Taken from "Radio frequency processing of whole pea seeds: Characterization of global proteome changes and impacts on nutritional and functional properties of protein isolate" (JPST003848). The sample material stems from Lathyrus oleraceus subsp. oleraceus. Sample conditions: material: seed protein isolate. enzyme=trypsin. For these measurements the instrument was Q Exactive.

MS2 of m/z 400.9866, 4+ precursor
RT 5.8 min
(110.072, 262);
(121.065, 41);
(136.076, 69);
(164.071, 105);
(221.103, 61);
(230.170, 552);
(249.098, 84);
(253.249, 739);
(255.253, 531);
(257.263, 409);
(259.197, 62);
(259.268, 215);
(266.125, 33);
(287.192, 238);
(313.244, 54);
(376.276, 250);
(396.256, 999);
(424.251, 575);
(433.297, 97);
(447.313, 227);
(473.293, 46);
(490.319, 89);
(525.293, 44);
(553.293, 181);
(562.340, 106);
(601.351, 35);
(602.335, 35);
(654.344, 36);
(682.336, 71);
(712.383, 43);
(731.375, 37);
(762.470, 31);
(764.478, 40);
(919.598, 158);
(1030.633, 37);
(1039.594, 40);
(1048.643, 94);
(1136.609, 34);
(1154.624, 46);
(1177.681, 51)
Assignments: 376.276 (y(1) +K[TMT6plex]), 447.313 (y(2) +A), 562.340 (y(3) +D), 919.598 (y(4) +K[TMT6plex]), 1048.643 (y(5) +E), 1177.681 (y(6) +E), 287.192 (b(1) +[TMT6plex]-G), 424.251 (b(2) +H), 553.293 (b(3) +E), 682.336 (b(4) +E), 1039.594 (b(5) +K[TMT6plex]), 1154.624 (b(6) +D), 1030.633 (y(5)-H2O), 1136.609 (b(6)-H2O), 259.197 (a(1)), 396.256 (a(2)), 525.293 (a(3)), 654.344 (a(4)), 473.293 (internal-K[TMT6plex]D), 602.335 (internal-EK[TMT6plex]D), 731.375 (internal-EEK[TMT6plex]D), 110.072 (immonium H), 230.170 (tag ion)
Top candidate: [TMT6plex]-GHEEK[TMT6plex]DAK[TMT6plex]
Match probability: 99%
Error: -1.0 ppm
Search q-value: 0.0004
Protein match: NADPH-dependent aldehyde reductase 1 (KIW84_030484, A0A9D4XPH4)
Organism: Pisum sativum